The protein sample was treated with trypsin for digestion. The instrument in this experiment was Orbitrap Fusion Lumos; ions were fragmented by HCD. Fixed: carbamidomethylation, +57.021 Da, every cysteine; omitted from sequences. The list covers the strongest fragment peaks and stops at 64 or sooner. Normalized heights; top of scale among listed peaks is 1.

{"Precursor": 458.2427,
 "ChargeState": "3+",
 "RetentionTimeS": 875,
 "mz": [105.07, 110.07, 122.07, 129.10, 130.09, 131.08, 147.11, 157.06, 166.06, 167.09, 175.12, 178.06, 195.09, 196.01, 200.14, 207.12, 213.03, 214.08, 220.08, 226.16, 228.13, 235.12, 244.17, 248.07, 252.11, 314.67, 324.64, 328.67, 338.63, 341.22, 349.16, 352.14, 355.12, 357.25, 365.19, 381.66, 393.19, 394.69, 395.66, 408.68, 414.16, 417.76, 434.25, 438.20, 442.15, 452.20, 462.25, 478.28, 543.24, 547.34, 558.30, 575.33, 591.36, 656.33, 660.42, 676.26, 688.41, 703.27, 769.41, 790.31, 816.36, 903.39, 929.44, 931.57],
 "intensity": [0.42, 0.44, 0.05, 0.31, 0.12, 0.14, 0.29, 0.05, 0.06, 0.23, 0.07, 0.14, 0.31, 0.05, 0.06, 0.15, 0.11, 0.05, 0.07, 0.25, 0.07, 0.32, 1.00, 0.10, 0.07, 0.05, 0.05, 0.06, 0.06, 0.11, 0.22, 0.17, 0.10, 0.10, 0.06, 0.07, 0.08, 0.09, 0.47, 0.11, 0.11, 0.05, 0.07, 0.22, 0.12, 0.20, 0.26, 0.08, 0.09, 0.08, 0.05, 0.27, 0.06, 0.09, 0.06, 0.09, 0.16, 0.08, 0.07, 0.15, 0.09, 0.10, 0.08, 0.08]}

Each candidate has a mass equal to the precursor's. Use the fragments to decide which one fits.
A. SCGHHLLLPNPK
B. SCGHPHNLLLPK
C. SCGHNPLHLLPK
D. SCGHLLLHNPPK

Final answer: B, SCGHPHNLLLPK.

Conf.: 99%
What each peak is: 110.07 H immonium, 129.10 y1-H2O, 130.09 y1-NH3, 147.11 y1, 220.08 a2, 226.16 y2-H2O, 244.17 y2, 248.07 b2, 338.63 b6 2+, 341.22 NLL internal, 349.16 PHN internal, 355.12 CGH internal, 357.25 y3, 365.19 HNL internal, 395.66 b7 2+, 414.16 a4, 417.76 y7 2+, 442.15 b4, 452.20 b8 2+, 462.25 PHNL internal, 478.28 HNLL internal, 575.33 PHNLL internal, 676.26 b6, 688.41 PHNLLL internal, 790.31 b7, 903.39 b8, 931.57 y8